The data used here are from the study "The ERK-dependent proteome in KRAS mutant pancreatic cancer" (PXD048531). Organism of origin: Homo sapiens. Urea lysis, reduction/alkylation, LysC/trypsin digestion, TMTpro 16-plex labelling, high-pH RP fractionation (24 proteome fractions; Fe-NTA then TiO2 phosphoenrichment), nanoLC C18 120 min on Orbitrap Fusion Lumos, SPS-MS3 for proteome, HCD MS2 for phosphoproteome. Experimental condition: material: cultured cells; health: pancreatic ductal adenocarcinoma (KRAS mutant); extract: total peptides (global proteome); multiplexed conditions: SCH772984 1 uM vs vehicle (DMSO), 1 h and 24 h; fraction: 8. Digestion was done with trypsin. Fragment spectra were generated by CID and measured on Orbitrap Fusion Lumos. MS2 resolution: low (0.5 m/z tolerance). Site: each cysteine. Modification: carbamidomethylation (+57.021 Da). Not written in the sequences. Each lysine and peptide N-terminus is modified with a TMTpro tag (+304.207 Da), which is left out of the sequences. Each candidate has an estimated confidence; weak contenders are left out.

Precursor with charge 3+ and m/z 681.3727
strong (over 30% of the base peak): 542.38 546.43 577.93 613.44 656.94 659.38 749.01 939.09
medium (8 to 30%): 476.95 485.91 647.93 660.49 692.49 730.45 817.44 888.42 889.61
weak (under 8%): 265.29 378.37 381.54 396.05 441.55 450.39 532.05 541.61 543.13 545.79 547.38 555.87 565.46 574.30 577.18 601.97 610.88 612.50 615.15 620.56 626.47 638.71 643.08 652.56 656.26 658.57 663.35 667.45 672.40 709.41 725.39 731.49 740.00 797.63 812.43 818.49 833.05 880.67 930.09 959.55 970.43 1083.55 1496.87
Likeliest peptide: YAICSALAASALPALVM[Oxidation], firm
Monoisotopic mass: 2041.0913 Da
Precursor mass error: +2.5 ppm
Intensity explained: 93%
Bonds covered: 12 of 16
Protein: Large ribosomal subunit protein uL4 (RPL4, P36578)
Residues: 122-138
Taxon: Homo sapiens
Termini: one end was not made by the enzyme
Order not shown by the fragments: Y1-I3, S5-A6, P13-A14
Identified fragments:
265.29 → y2
546.43 → y5
659.38 → y6
730.45 → y7
817.44 → y8
888.42 → y9
959.55 → y10
652.56 → b3
812.43 → b4
970.43 → b6
485.91 → b6(2+)
542.38 → b7(2+)
577.93 → b8(2+)
613.44 → b9(2+)
656.94 → b10(2+)
692.49 → b11(2+)
1496.87 → b12
749.01 → b12(2+)
833.05 → b14(2+)
889.61 → b15(2+)
939.09 → b16(2+)
476.95 → b6-18(2+)
647.93 → b10-18(2+)
740.00 → b12-18(2+)
880.67 → b15-18(2+)
930.09 → b16-18(2+)
547.38 → y5 13C
660.49 → y6 13C
731.49 → y7 13C
818.49 → y8 13C